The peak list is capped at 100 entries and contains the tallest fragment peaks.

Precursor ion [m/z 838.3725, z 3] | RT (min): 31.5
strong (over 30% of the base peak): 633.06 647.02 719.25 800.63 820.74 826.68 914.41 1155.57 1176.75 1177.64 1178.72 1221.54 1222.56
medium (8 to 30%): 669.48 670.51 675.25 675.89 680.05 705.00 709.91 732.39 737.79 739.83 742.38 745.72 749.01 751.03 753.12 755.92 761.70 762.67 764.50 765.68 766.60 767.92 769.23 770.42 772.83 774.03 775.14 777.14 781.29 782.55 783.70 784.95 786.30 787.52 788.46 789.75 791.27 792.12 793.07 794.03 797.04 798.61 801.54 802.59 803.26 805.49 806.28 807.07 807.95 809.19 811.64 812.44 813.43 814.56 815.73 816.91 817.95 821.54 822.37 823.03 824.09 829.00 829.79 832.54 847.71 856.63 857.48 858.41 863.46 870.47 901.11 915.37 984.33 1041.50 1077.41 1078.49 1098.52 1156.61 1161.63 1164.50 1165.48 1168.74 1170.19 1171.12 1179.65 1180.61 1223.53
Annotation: y10 = 914.41 | y11 = 1077.41 | y12 = 1164.50 | y13 = 1221.54 | y14++ = 680.05 | y18++ = 794.03 | b4 = 669.48 | b7 = 870.47 | b10 = 1041.50 | b11 = 1098.52 | b12 = 1155.57 | b13++ = 647.02 | b15++ = 719.25 | b16++ = 800.63 | b17++ = 829.00 | b19++ = 901.11 | b25++ = 1170.19 | y11 isotope = 1078.49 | b12 isotope = 1156.61 | y12 isotope = 1165.48 | y13 isotope = 1222.56
Top hit: (tmtpro)-GGSYGSGGGGGGHGSYGSGSSSGGYR
Confidence: confident
PTMs: a TMTpro tag on the N-terminus | Precursor mass error: +1.3 ppm | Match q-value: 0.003 | Precursor neutral mass: 2512.096 Da | Termini: one end was not made by the enzyme | Stretches of unproven order: G1-Y4, G5-G7, S18-G19, S20-Y25

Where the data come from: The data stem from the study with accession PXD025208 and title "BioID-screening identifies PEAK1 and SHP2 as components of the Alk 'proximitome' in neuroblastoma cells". Sample organism: Homo sapiens. Recorded for this sample: strain: neuroblastoma cell line expressing inducible ALK-BirA*; material: cells; extract: streptavidin pull-down of biotinylated proteins. Digestion of the proteins employed trypsin. Tandem mass spectra were obtained on Orbitrap Fusion Lumos by means of CID fragmentation. MS2 resolution: low (0.5 m/z tolerance).